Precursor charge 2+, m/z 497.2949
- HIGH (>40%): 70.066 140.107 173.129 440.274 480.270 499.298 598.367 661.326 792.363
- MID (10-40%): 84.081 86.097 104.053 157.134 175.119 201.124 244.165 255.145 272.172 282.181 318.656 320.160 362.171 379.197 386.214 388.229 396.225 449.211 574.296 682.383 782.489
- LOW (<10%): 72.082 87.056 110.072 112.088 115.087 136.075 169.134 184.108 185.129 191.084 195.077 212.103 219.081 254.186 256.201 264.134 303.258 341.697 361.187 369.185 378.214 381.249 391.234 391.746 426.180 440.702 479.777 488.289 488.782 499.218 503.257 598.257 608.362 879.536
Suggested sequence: NPK(+56.03)VLNPR - fairly confident
PTMs: propionylation on K3; Calculated monoisotopic mass: 992.5767 Da; Explained intensity: 46%; Cleavages seen: 7 of 7; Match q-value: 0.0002; Protein's organism: Homo sapiens; Observed mass: 992.575 Da
What each peak is: imm(P) (70.066), imm(V) (72.082), imm(L/I) (86.097), a1+ (87.056), imm(R-NH3) (112.088), y1+ (175.119), a2+ (184.108), b2-NH3+ (195.077), b2+ (212.103), int. PK(+56.03)-CO (254.186), y2-NH3+ (255.145), y2+ (272.172), int. PK(+56.03) (282.181), y3-NH3+ (369.185), b3-H2O+ (378.214), b3-NH3+ (379.197), int. PK(+56.03)V (381.249), y3+ (386.214), y6++ (391.746), b3+ (396.225), y7++ (440.274), precursor-H2O++ (488.289), precursor-NH3++ (488.782), y4+ (499.298), y5+ (598.367), y6+ (782.489), y7+ (879.536)

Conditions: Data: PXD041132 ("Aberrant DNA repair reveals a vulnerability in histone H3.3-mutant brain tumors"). The origin of the sample is Homo sapiens. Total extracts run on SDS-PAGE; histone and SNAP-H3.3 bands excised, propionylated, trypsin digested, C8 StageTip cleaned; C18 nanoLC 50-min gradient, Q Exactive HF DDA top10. Sample conditions: strain: U2OS; material: cells (histone gel bands from total extract). The protein sample was treated with trypsin for digestion. Instrument: Q Exactive HF (fragmentation by HCD).